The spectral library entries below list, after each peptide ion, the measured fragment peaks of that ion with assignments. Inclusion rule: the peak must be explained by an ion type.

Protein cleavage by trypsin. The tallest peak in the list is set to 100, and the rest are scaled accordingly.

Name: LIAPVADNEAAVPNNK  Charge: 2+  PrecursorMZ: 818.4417
298.220,4% (b3)
472.254,100% (y4)
536.263,4% (y10 2+)
565.373,6% (b6)
571.330,14% (y5)
696.846,6% (y14-NH3 2+)
713.401,8% (y7)
938.470,6% (y9-H2O)
956.477,8% (y9)
994.528,4% (b10)
1048.529,7% (b11-NH3)
1071.505,9% (y10)
1164.626,16% (b12)
1241.612,4% (y12)
1321.665,21% (y13-NH3)
1338.673,89% (y13)
1409.713,54% (y14)
1635.883,63% (precursor)
Est. probability: 99%

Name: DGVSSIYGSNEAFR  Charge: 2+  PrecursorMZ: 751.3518
322.193,4% (y2)
428.181,6% (b5-H2O)
541.266,7% (b6-H2O)
607.281,4% (y11-NH3 2+)
618.304,4% (y5-H2O)
636.308,21% (y5)
723.353,14% (y6)
780.365,69% (y7)
943.426,100% (y8)
1143.558,18% (y10)
1212.574,4% (y11-H2O)
1230.572,37% (y11)
Est. probability: 99%